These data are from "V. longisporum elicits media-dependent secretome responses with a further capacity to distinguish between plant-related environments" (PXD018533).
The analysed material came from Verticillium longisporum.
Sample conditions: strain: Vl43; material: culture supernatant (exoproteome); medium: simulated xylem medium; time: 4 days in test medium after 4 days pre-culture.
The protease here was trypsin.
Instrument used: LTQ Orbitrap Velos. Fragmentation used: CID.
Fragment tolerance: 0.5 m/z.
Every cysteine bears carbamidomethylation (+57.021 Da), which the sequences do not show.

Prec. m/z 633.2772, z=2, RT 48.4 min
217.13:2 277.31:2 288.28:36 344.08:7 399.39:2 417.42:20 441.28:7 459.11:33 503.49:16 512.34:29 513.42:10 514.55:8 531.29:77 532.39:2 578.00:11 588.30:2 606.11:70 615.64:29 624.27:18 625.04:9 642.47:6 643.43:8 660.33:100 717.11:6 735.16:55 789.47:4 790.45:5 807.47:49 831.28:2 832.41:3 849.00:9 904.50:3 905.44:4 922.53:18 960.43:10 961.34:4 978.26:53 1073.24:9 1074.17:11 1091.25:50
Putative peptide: (pyro)-QMTDFENELR
Chance of being right: 0.99
Modifications: cyclisation to pyroglutamate on the N-terminus; Chemical formula: C53H80N14O20S; Theoretical neutral mass: 1264.5394 Da; Precursor mass error: +0.4 ppm; Matched intensity: 89%; Backbone bonds with an ion: 9 of 9; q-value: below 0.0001; Order taken from the database: none
Matched peaks:
288.28 y(2)
344.08 b(3)
417.42 y(3)
441.28 b(4)-H2O
459.11 b(4)
503.49 y(8)-H2O²⁺
512.34 y(8)²⁺
531.29 y(4)
532.39 y(4) iso1
578.00 y(9)²⁺
588.30 b(5)-H2O
606.11 b(5)
624.27 prec-H2O²⁺
642.47 y(5)-H2O
643.43 y(5)-NH3
660.33 y(5)
717.11 b(6)-H2O
735.16 b(6)
789.47 y(6)-H2O
790.45 y(6)-NH3
807.47 y(6)
831.28 b(7)-H2O
832.41 b(7)-NH3
904.50 y(7)-H2O
905.44 y(7)-NH3
922.53 y(7)
960.43 b(8)-H2O
978.26 b(8)
1073.24 b(9)-H2O
1091.25 b(9)